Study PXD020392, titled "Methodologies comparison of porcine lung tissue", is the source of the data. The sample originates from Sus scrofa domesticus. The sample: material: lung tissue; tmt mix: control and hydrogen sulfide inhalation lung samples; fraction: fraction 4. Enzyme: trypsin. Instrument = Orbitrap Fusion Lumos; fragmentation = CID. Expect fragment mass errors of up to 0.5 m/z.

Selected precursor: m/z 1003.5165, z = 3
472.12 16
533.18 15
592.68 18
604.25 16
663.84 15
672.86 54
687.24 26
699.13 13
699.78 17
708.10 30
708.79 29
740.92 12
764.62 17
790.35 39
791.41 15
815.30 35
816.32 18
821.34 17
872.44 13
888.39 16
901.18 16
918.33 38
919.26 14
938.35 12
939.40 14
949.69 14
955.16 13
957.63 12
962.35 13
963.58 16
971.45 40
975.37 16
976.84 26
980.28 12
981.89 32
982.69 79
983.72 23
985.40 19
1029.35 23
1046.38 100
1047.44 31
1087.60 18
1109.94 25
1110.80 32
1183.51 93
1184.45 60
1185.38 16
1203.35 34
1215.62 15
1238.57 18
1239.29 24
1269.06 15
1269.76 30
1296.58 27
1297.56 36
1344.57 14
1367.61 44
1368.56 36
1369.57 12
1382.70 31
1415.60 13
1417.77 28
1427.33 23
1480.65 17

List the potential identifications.
[+229.1629]-LESQQGQSQEALLALHQQWAGTEAR (confidence 99%)

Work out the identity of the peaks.
1046.38 y9, 1183.51 y10, 1184.45 y10 iso1, 672.86 b10^2, 1367.61 y12, 790.35 y7, 918.33 y8, 1368.56 y12 iso1, 815.30 b5, 1203.35 b19^2, 981.89 b16^2, 1047.44 y9 iso1, 1417.77 b24^2, 1296.58 y11, 687.24 b4, 1109.94 b18^2, 1029.35 y9-17, 1238.57 b20^2, 1087.60 b8, 816.32 b5 iso1, 1480.65 y13, 821.34 b13^2, 604.25 y6, 472.12 b2, 888.39 y16-18^2, 1269.06 y23^2, 1215.62 b9, 533.18 y5, 791.41 y7 iso1, 1344.57 b10, 919.26 y8 iso1, 1415.60 b11, 872.44 b6, 740.92 y13^2

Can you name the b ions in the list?
b2, b4, b5, b6, b8, b9, b10, b11, b13, b16, b18, b19, b20 and b24.

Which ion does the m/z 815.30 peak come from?
It is b5 at m/z 815.30: the first 5 residues (LESQQ), charge 1+.